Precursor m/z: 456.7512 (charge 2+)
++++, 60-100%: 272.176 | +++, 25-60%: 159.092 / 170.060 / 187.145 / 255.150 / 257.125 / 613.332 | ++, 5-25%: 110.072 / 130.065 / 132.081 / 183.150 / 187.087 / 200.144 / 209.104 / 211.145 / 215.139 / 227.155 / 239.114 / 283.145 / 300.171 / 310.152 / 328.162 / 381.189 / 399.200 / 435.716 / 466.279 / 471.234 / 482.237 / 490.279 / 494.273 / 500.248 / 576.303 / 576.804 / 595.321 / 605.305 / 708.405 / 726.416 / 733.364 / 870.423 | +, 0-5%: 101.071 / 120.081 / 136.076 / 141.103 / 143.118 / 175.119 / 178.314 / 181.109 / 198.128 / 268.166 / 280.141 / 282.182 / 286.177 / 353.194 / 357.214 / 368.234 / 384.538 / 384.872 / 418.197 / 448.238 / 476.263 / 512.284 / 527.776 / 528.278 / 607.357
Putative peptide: WILTAAHT (confident)
Modifications: none
Elemental formula: C43H65N11O11
Calculated mass: 911.4865 Da
Error: +1.5 ppm
Explained intensity: 61%
Termini: one end was not made by the enzyme
Order not fixed by the main ion series: H7-T8
Fragment ions: 110.07 imm. H, 159.09 imm. W, 181.11 int. AH-CO, 187.15 int. LT-CO, 209.10 int. AH, 215.14 int. LT, 239.11 y2-H2O, 257.13 y2, 268.17 int. LTA-H2O, 272.18 a2, 280.14 int. AAH, 286.18 int. LTA, 300.17 b2, 310.15 y3-H2O, 328.16 y3, 357.21 int. LTAA, 381.19 y4-H2O, 399.20 y4, 448.24 precursor-NH3²⁺, 482.24 y5-H2O, 500.25 y5, 595.32 y6-H2O, 613.33 y6, 708.41 y7-H2O, 726.42 y7

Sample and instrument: This one is from Homo sapiens. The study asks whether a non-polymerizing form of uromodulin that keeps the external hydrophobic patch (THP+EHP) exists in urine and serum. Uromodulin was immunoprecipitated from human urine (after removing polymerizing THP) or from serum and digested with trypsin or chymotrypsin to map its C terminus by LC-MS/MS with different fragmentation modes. Sample details: method: Orbitrap Fusion Lumos, trypsin digest, EThcD. Proteolysis was carried out with trypsin. The fragmentation method was HCD.